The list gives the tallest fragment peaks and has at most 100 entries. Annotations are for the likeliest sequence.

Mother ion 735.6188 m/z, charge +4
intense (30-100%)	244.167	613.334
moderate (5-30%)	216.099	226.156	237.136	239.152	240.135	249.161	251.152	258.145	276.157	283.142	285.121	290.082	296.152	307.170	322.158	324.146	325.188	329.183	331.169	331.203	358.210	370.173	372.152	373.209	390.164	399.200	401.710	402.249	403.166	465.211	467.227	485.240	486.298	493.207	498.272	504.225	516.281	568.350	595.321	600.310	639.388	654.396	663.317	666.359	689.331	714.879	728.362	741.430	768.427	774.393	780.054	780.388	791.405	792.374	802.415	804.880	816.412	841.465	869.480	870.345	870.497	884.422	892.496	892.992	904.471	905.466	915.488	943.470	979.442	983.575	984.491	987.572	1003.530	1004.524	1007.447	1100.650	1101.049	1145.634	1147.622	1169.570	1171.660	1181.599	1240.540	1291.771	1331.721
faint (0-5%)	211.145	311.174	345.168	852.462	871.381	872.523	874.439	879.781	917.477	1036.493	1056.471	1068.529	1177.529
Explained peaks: 244.167 = y2 +PK, 331.203 = y3 +S, 516.281 = y5 +GQ, 358.210 = y7++ +KA, 1101.049 = y19++, 1169.570 = y20++ +H, 780.054 = y20+++, 879.781 = y23+++ +SLV, 390.164 = b4, 226.156 = y2-H2O, 498.272 = y5-H2O, 774.393 = y13-NH3++, 285.121 = b3-H2O, 372.152 = b4-H2O, 485.240 = b5-H2O, 780.388 = y20+++ iso1
Candidate peptides:
1. SSQSLVHSNGNTYLNW[Dioxidation]YLQKAGQSPK: 30%
Measured neutral mass: 2938.446 Da

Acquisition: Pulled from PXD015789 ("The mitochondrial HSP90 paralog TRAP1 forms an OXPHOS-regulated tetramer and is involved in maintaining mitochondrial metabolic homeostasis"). Sample species: Homo sapiens. Digestion of the proteins employed trypsin. The measurements used Q Exactive as the mass spectrometer and HCD for fragmentation.